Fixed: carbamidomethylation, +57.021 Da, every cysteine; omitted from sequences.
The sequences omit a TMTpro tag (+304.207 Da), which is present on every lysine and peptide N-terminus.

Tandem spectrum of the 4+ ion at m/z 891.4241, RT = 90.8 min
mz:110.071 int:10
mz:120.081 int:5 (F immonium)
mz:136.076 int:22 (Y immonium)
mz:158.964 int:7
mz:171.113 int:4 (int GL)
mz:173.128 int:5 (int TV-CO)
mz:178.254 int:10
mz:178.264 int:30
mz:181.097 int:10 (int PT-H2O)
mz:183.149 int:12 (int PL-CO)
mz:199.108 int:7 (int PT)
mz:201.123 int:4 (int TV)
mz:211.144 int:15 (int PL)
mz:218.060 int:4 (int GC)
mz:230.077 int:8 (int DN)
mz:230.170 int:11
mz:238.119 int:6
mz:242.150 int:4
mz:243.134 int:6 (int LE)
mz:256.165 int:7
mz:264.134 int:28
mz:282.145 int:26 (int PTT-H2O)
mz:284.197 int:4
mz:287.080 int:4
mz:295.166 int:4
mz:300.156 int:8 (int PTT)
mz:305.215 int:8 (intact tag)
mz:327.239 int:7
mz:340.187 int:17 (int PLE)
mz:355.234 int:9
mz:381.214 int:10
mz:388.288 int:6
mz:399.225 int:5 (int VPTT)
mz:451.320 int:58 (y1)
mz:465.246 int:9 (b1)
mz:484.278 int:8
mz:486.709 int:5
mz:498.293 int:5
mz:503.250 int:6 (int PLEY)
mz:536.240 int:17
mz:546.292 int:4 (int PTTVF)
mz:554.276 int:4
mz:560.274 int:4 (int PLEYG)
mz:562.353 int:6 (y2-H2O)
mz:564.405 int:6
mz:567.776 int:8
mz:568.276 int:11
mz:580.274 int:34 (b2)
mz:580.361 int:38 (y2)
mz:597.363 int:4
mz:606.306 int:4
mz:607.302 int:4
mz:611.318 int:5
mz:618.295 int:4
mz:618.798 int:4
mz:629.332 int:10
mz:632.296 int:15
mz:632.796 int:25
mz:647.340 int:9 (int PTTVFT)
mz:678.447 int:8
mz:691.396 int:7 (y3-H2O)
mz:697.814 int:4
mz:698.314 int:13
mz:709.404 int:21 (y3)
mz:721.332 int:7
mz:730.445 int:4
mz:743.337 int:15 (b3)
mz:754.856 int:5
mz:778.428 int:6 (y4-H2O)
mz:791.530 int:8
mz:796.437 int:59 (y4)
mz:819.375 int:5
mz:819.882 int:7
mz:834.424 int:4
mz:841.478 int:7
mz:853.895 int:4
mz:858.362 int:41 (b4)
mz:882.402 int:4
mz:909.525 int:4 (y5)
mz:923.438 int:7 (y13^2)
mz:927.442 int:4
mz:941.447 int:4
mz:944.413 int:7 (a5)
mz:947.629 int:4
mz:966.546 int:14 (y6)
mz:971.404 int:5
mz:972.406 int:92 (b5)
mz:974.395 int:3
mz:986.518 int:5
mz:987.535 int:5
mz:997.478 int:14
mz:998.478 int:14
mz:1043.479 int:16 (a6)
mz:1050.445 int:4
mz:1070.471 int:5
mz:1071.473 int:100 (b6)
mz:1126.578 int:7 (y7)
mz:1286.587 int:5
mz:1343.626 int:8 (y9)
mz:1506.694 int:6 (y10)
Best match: CDYDNVPTTVFTPLEYGCCGLSEEK
Match probability: 0.99
Modified residues: only the fixed ones
Chemical formula: C142[13C]14H238N32[15N]4O52S3

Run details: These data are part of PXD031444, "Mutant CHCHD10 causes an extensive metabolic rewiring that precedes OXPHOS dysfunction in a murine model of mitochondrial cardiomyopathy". Sample: Mus musculus. Sample conditions: material: heart. Proteins were cut into peptides with trypsin. Peptides were fragmented with HCD and the spectra were recorded on Orbitrap Fusion Lumos.